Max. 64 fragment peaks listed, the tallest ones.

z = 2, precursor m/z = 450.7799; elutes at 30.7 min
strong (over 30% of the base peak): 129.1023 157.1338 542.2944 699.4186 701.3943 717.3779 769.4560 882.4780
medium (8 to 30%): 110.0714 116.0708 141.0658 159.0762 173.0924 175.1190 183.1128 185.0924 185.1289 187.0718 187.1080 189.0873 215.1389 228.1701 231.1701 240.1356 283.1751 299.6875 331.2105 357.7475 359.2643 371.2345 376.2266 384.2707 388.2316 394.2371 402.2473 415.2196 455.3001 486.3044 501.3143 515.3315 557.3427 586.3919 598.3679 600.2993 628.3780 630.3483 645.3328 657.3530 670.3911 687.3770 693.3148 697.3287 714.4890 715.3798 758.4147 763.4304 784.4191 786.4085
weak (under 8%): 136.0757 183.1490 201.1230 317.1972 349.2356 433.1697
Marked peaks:
y2 231.17
y3 359.26
y6 586.39
y7 714.49
y7^2 357.75
b2 187.07
b6 542.29
b7 670.39
b8 769.46
y7-17^2 349.24
b8-18^2 376.23
a2 159.08
Peptide call: GEKGAVKVL, probability 0.99
Modified residues: none; Formula: C40H73N11O12; Calculated monoisotopic mass: 899.5440 Da; Backbone bonds with an ion: 5 of 8; Neutral mass: 899.545 Da; Residues whose order the peaks leave open: G1-E2, G4-V6

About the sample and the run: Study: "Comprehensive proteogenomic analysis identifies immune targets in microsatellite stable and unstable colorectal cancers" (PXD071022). The biological source of the sample is Homo sapiens. Conditions of this sample: material: primary tumor tissue (colon); clinical group: colorectal adenocarcinoma; extract: HLA class I peptides (W6/32 immunoprecipitation). Digestion: none; peptides measured without protease treatment. The mass spectrometer was Orbitrap Ascend.